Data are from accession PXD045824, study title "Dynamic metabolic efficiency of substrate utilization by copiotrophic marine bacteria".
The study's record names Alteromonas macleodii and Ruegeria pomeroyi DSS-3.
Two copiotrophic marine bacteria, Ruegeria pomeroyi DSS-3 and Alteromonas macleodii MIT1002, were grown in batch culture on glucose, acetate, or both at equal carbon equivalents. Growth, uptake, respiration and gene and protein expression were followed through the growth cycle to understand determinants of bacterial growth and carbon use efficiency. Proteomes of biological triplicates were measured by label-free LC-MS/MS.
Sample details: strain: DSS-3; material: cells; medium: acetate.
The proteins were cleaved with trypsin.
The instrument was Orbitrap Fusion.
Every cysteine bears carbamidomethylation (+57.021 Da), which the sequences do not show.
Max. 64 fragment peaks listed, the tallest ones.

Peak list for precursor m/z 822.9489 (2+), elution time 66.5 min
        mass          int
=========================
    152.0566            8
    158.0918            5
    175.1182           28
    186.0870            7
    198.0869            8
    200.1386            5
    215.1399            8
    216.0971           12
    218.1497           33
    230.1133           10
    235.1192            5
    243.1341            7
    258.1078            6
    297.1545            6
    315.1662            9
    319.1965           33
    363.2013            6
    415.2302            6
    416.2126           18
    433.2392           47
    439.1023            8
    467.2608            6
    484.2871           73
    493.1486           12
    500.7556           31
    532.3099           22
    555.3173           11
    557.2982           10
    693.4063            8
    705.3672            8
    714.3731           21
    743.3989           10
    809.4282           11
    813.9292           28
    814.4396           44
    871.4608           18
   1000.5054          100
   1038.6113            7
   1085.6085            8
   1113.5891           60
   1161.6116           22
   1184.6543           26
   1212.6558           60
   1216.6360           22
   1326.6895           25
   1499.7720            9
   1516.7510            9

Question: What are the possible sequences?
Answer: RVLDASTQEIVNTAK (0.99)

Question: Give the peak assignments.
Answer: NT-H2O internal (198.09), y2-H2O (200.14), EI-CO internal (215.14), NT internal (216.10), y2 (218.15), TQ internal (230.11), EI internal (243.13), QE internal (258.11), VNT-H2O internal (297.15), VNT internal (315.17), y3 (319.20), b7-H2O(2+) (363.20), y4-H2O (415.23), y4-NH3 (416.21), y4 (433.24), b4-NH3 (467.26), b4 (484.29), b9(2+) (500.76), y5 (532.31), b10(2+) (557.30), b13-H2O(2+) (705.37), b13(2+) (714.37), b7 (743.40), precursor-NH3(2+) (814.44), b8 (871.46), b9 (1000.51), b10 (1113.59), y11 (1161.61), a11 (1184.65), b11 (1212.66), b12 (1326.69)

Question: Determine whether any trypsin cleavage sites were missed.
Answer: 1, C-terminal to R1.